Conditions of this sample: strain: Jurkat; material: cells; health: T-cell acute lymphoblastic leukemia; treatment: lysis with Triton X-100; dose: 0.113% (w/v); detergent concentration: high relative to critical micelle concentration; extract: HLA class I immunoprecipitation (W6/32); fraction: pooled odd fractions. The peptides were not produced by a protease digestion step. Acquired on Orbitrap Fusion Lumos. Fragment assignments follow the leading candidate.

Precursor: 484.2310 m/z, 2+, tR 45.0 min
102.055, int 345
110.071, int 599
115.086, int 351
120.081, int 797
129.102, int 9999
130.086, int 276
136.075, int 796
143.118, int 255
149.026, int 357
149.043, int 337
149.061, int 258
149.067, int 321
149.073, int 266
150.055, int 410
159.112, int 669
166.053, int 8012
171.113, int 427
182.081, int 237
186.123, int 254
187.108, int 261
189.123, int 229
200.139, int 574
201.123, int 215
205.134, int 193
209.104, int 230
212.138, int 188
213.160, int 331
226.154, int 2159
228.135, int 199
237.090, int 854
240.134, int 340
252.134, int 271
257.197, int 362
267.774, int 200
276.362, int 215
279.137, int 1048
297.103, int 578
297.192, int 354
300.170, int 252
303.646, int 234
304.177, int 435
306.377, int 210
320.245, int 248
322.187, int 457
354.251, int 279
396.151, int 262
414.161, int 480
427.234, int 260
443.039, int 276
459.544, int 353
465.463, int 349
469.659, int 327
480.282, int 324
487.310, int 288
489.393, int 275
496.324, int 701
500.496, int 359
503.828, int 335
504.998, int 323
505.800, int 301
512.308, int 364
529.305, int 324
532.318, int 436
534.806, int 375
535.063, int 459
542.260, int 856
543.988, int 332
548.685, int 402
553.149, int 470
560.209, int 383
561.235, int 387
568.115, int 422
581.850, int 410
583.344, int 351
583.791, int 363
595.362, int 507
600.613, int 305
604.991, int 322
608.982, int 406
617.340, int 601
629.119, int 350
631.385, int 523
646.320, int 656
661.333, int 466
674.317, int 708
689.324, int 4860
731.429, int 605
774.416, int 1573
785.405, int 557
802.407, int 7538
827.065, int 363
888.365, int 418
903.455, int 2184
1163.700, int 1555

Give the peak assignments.
m/z 166.053: y1 +M[Oxidation]
m/z 279.137: y2 +L
m/z 226.154: b2 +KP
m/z 427.234: b5 +GGS
m/z 542.260: b6 +D
m/z 689.324: b7 +F
m/z 802.407: b8 +L
m/z 102.055: y1-CH4SO
m/z 322.187: b4-H2O
m/z 661.333: a7
m/z 774.416: a8
m/z 414.161: internal PGGSD
m/z 120.081: F immonium

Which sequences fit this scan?
KPGGSDFLM[Oxidation]
Probability correct: 0.99

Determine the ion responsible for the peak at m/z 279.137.
For m/z 279.137, the assignment is y2: the last 2 residues (LM), charge 1+.

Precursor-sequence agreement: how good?
Error -0.6 ppm vs. calculated m/z 484.2313.